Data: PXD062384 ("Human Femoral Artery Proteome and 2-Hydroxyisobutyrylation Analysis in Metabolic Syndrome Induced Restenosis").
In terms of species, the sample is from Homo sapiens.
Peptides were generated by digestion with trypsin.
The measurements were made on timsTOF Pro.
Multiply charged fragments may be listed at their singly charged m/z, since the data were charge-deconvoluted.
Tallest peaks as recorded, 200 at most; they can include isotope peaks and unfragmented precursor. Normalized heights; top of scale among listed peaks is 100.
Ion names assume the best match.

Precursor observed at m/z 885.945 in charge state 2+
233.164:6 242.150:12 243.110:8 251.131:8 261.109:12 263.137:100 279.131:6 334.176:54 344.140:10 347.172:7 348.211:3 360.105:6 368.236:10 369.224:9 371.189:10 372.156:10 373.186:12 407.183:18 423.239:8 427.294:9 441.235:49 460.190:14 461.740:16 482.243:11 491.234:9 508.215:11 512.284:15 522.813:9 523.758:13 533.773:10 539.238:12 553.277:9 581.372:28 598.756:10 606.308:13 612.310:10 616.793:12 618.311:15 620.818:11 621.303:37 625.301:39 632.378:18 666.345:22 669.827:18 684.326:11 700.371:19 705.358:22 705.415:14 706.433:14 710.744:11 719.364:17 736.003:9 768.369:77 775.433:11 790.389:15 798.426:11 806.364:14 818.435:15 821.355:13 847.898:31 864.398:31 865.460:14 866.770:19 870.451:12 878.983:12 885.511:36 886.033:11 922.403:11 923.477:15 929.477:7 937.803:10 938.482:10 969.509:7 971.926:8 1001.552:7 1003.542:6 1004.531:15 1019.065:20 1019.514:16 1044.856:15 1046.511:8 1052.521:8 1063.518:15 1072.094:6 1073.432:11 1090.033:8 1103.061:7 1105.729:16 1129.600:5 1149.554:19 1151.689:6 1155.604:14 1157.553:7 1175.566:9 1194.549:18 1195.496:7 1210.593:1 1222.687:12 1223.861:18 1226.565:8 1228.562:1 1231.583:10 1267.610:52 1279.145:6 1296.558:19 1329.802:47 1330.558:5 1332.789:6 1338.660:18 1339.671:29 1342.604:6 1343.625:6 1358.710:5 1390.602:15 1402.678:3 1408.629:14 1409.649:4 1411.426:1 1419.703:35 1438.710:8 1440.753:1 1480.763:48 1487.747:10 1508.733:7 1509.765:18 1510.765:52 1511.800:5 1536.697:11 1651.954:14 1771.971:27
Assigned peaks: y2 = 263.137; y3 = 334.176; b5 = 508.215; b6 = 621.303; b7 = 768.369; b10 = 1063.518; b11 = 1210.593; b12 = 1267.610; b13 = 1338.660; b13++ = 669.827; b14++ = 719.364; b15 = 1508.733; b12-H2O++ = 625.301; b14-H2O = 1419.703; a15 = 1480.763; internal-AVA = 242.150; internal-PGLFP = 512.284; b13 isotope = 1339.671
Sequence: ESHPGLFPPTFGAVAPF
Confidence: very high, 99%
Not ruled out: none found
Modifications: none | Matched intensity: 29% | Cleavages seen: 9 of 16 | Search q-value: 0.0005 | Organism: Homo sapiens | Neutral mass: 1769.875 Da | Specificity: one end was not made by the enzyme